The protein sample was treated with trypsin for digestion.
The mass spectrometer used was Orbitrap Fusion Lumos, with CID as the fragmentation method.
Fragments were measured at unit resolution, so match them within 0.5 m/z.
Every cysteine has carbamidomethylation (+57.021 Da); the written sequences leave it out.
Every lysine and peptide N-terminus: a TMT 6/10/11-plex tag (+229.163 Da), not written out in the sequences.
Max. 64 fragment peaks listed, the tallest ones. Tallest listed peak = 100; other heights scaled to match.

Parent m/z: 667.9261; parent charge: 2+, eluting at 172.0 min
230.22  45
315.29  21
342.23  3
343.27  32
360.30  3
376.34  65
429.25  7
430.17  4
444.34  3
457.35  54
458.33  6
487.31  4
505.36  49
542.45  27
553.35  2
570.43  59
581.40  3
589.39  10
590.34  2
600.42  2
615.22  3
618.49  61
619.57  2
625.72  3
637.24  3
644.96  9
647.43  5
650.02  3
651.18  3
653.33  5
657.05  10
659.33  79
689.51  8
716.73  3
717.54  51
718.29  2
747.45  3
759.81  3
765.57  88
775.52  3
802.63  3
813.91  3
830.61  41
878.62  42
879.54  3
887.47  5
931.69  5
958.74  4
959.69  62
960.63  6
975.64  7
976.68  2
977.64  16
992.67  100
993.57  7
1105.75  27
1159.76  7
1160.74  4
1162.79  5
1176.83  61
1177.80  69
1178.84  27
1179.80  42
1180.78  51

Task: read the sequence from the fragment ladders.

The precursor ion (m/z 667.9261, charge 2+) has a neutral mass of 1333.838 Da.

y ions read from the C-terminal end; the starting point is water plus a proton (19.018):
y1 376.34: +357.32 = K(+229.16)
y2 505.36: +129.02 = E
y3 618.49: +113.13 = L/I
y4 765.57: +147.08 = F
y5 878.62: +113.05 = L/I
y6 992.67: +114.05 = N
Whole peptide (MH+) minus the last y ion: 342.17 = L/I with the terminal +229.16

b series (read from the N-terminus; start 1.007, a proton):
b1 343.27: +342.26 = L/I with the terminal +229.16
b2 457.35: +114.08 = N
b3 570.43: +113.08 = L/I
b4 717.54: +147.11 = F
b5 830.61: +113.07 = L/I
b6 959.69: +129.08 = E
What is left from the last b ion to MH+ less water: 357.14 = K(+229.16)

The matched peptide is LNLFLEK, calculated mass 1333.838 Da. The ladders do not distinguish L from I.

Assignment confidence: near certain, 99%
Fragment ions: y1 = 376.34 | y2 = 505.36 | y3 = 618.49 | y4 = 765.57 | y5 = 878.62 | y6 = 992.67 | b1 = 343.27 | b2 = 457.35 | b3 = 570.43 | b4 = 717.54 | b5 = 830.61 | b6 = 959.69 | y2-H2O = 487.31 | y3-H2O = 600.42 | y4-H2O = 747.45 | y6-NH3 = 975.64 | b3-NH3 = 553.35 | a1 = 315.29 | a3 = 542.45 | a4 = 689.51 | a5 = 802.63 | a6 = 931.69 | precursor-H2O(2+) = 659.33 | b2 iso1 = 458.33 | y3 iso1 = 619.57 | y5 iso1 = 879.54 | b6 iso1 = 960.63 | y6-NH3 iso1 = 976.68 | y6 iso1 = 993.57